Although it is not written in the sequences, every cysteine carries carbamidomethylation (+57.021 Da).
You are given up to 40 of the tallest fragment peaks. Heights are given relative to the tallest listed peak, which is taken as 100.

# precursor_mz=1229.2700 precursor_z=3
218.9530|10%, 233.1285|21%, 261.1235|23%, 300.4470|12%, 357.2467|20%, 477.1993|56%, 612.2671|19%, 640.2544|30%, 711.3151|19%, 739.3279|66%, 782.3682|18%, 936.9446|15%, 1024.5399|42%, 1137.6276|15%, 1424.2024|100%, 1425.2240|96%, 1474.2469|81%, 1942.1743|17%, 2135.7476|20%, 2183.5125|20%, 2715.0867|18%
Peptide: PYTDYVVGSDQILQESEDFFTLIESHEGKPLK isolated at M+1, probability 90%
PTMs: none
Molecular formula: C167H250N38O56
Monoisotopic mass: 3683.7883 Da
Cleavages seen: 8 of 31
Taxon: Homo sapiens
Neutral mass: 3684.788 Da (M+1 peak)
Order not fixed by the main ion series: P1-Y2, T3-D4, G8-L22, E24-K29, P30-K32
Assignments:
218.9530|10% unassigned, 233.1285|21% a2, 261.1235|23% b2, 300.4470|12% unassigned, 357.2467|20% y3, 477.1993|56% b4, 612.2671|19% a5, 640.2544|30% b5, 711.3151|19% unassigned, 739.3279|66% b6, 782.3682|18% unassigned, 936.9446|15% unassigned, 1024.5399|42% y9, 1137.6276|15% y10, 1424.2024|100% y25 2+, 1425.2240|96% unassigned, 1474.2469|81% unassigned, 1942.1743|17% unassigned, 2135.7476|20% unassigned, 2183.5125|20% unassigned, 2715.0867|18% unassigned

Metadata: Source organism: Homo sapiens. The sample was digested using trypsin. Ion dissociation was performed by HCD.